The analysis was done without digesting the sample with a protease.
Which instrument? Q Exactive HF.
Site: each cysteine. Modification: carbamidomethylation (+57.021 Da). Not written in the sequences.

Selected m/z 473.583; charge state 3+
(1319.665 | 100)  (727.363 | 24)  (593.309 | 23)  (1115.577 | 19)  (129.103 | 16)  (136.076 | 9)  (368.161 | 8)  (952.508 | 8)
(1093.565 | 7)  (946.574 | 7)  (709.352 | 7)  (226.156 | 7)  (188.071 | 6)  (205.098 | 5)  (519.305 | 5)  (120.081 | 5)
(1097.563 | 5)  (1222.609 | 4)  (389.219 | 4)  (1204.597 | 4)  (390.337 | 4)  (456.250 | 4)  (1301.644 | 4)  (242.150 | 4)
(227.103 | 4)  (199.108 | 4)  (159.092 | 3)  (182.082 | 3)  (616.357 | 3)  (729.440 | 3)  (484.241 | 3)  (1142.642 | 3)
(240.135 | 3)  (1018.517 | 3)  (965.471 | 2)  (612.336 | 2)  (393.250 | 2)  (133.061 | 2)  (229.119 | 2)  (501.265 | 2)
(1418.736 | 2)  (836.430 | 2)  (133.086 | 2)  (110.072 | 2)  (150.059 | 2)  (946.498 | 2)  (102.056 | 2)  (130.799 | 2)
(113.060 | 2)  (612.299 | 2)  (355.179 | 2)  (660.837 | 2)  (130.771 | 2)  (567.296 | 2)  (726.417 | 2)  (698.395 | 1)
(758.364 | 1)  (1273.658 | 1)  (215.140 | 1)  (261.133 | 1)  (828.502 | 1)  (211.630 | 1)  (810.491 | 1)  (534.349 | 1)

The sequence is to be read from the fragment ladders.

A neutral mass of 1417.727 Da follows from the precursor at m/z 473.583 with charge 3+.

y ions: C-terminus first, starting mass water plus a proton (19.018):
y1 205.098: +186.080 = W
y2 368.161: +163.063 = Y
y4 593.309: +225.148 = possibly K + P
y6 836.430: +243.121 = possibly D + K, or R + S
y7 965.471: +129.041 = E
y8 1093.565: +128.094 = K
y9 1222.609: +129.044 = E
y10 1319.665: +97.056 = P
Final y -> MH+: 99.07 = V

From these steps alone: VPEKE{243.121}{225.148}YW.

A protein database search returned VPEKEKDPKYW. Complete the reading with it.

243.121: KD, 243.122 by calculation
225.148: PK, 225.148 by calculation
Calculated mass 1417.724 Da; observed 1417.727 Da.

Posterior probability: 99%
What each peak is: 102.056 -> imm E, 136.076 -> imm Y, 159.092 -> imm W, 199.108 -> internal-PE-CO, 205.098 -> y1, 226.156 -> internal-PK, 227.103 -> internal-PE, 368.161 -> y2, 389.219 -> internal-PKY, 484.241 -> internal-PEKE, 501.265 -> internal-KEKD, 593.309 -> y4, 612.336 -> internal-PEKEK, 727.363 -> internal-PEKEKD, 836.430 -> y6, 965.471 -> y7, 1093.565 -> y8, 1204.597 -> y9-H2O, 1222.609 -> y9, 1301.644 -> y10-H2O, 1319.665 -> y10, 1418.736 -> parent